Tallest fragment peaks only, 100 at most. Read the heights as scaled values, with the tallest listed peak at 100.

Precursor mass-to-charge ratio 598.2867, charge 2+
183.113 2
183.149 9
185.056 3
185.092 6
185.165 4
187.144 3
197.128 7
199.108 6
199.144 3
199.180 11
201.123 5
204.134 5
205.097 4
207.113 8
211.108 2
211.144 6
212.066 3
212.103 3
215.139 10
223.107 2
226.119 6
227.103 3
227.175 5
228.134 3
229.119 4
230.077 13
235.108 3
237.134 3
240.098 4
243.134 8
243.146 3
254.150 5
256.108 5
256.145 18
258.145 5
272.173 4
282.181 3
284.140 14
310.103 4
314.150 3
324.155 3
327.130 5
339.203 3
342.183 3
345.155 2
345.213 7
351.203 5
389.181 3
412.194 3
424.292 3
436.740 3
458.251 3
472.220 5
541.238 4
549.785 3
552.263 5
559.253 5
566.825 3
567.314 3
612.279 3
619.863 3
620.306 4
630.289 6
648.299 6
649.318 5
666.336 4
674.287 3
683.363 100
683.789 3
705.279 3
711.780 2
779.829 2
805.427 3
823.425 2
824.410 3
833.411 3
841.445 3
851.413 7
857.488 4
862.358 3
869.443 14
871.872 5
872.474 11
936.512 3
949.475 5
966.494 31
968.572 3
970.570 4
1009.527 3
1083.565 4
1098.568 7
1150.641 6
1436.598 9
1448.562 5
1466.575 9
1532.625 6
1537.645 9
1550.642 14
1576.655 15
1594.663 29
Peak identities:
212.07 → b2-H2O+
230.08 → b2+
272.17 → y2+
310.10 → b3-NH3+
327.13 → b3+
342.18 → y5++
458.25 → y3+
666.34 → y5-NH3+
683.36 → y5+
869.44 → y6+
949.48 → y7-NH3+
966.49 → y7+
Hits:
1. DNPWPQWPR - very high, 99%
Chemical formula: C56H74N16O14
Error: +1.5 ppm
Intensity explained: 29%
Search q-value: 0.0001
Source protein: Glutamate synthase [NADH] (GLT1, Q12680)
Position in protein: 1964-1972
Protein's organism: Saccharomyces cerevisiae
Measured neutral mass: 1194.559 Da

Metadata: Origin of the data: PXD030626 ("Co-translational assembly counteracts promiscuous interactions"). organism=Saccharomyces cerevisiae. Conditions of this sample: material: affinity pull-down eluate. The proteins had been digested by trypsin. What were the spectra measured on? Orbitrap Fusion Lumos. Processing: isotope clusters collapsed and converted to charge 1; other peaks left as measured.